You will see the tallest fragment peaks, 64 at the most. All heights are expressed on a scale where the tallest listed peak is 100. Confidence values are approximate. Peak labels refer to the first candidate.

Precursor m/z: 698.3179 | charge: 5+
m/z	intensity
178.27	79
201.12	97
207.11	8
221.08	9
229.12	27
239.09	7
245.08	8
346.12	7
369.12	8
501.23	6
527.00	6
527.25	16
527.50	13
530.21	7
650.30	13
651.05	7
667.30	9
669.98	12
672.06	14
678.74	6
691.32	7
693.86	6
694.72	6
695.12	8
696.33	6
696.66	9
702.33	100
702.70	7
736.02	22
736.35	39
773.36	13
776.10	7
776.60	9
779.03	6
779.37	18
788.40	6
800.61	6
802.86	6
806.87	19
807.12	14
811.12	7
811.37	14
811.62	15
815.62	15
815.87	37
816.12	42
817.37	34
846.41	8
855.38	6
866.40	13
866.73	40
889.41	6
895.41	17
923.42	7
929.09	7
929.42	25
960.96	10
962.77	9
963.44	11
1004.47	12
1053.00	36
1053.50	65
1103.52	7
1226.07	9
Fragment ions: 788.40 = y_14^2+; 960.96 = y_17^2+; 1004.47 = y_18^2+; 669.98 = y_18^3+; 1053.00 = y_19^2+; 702.33 = y_19^3+; 1103.52 = y_20^2+; 736.02 = y_20^3+; 779.03 = y_21^3+; 817.37 = y_22^3+; 866.40 = y_23^3+; 895.41 = y_24^3+; 929.09 = y_25^3+; 962.77 = y_26^3+; 229.12 = b_2; 501.23 = b_5; 201.12 = a_2; 694.72 = parent-18^5+; 346.12 = internal DET; 530.21 = internal PSTED; 736.35 = y_20^3+ 13C; 866.73 = y_23^3+ 13C; 1053.50 = y_19^2+ 13C
Top hit: DISANTTTSFDETPSTEDEKPKSEGAEEESKK
Posterior probability: 90%
Formula: C143H227N37O64 | Theoretical neutral mass: 3486.5646 Da | Error: -3.3 ppm | Explained intensity: 52% | From protein: Uncharacterized protein YPR148C (YPR148C, Q06523) | Position in protein: 306-337 | Species: Saccharomyces cerevisiae | Observed mass: 3486.553 Da | Residues the ladder does not order: D1-I2, S3-N5, T16-D18, E19-K32

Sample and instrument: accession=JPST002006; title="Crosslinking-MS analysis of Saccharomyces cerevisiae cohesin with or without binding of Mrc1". The sample derives from Saccharomyces cerevisiae. Purified proteins crosslinked with sulfo-SDA (UV 365 nm), acetone precipitated, reduced, alkylated, digested with LysC and trypsin, desalted on C18 StageTips, and fractionated by peptide size exclusion chromatography to enrich crosslinks; Orbitrap Fusion Lumos. The sample: material: purified proteins (cohesin, Tof1-Csm3, Chl1); treatment: with Mrc1; extract: size exclusion chromatography crosslink enrichment; fraction: SEC fraction 7. Proteolytic enzyme: trypsin. The peptides were measured on Orbitrap Fusion Lumos.